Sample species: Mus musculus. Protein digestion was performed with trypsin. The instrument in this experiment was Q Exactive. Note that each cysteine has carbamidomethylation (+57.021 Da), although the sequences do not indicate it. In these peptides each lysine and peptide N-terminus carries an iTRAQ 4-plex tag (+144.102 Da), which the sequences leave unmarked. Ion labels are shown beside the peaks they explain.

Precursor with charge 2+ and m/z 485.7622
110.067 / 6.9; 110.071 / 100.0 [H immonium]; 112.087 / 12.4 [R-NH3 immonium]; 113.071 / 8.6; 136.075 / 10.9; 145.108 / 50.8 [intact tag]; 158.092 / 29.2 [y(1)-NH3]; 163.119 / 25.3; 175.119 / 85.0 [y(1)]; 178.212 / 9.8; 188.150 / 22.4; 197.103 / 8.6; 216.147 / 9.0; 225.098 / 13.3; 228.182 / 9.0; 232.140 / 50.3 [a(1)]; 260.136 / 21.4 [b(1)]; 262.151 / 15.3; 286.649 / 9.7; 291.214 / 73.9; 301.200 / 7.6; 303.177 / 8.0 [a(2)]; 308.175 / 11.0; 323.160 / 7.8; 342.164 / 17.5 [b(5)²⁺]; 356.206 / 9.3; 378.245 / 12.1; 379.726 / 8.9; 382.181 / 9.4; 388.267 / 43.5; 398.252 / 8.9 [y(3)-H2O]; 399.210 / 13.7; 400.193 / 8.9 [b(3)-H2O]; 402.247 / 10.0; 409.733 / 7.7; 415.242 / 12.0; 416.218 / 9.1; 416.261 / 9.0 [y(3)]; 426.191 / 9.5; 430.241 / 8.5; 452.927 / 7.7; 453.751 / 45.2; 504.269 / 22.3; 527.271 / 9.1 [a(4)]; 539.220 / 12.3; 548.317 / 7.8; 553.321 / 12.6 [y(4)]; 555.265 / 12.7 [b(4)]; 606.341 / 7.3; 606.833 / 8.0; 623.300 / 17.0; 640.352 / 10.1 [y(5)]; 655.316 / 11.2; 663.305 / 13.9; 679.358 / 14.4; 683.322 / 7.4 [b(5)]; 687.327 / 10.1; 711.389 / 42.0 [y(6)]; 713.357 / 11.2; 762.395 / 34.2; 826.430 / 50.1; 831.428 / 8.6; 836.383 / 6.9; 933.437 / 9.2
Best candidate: DASHQIR, probability 99%
PTMs: only the fixed ones | Elemental formula: C37[13C]3H67N14[15N]O13 | Theoretical neutral mass: 969.5114 Da | Share of listed intensity explained: 41% | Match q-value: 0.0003 | Source protein: Tektin-2 (Tekt2, Q922G7) | Organism: Mus musculus